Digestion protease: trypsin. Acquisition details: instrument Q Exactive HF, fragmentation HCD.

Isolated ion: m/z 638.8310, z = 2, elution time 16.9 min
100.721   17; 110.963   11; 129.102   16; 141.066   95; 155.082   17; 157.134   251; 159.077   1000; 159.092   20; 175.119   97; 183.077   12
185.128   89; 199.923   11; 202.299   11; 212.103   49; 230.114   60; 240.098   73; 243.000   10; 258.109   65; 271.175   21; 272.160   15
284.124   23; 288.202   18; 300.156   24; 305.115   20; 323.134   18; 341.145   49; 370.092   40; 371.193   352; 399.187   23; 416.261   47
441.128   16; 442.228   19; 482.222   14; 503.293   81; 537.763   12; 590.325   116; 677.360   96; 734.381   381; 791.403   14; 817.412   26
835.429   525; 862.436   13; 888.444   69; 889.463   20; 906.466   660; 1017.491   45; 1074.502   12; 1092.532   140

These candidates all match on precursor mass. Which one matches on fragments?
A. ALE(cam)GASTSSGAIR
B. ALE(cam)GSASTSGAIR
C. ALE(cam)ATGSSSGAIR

Answer: C

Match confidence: 0.90
Peak identities:
  159.077 int. TG
  906.466 y10
  835.429 y9
  734.381 y8
  371.193 b3
  157.134 a2
  1092.532 y11
  590.325 y6
  175.119 y1
  677.360 y7
  141.066 int. TG-H2O
  185.128 b2
  503.293 y5
  240.098 int. E(cam)A-H2O
  888.444 y10-H2O
  258.109 int. E(cam)A
  230.114 int. ATG
  212.103 int. ATG-H2O
  416.261 y4
  817.412 y9-H2O
  300.156 int. LE(cam)
  271.175 y2-NH3
  442.228 b4
  288.202 y2
  272.160 int. LE(cam)-CO
  537.763 y11-H2O^2+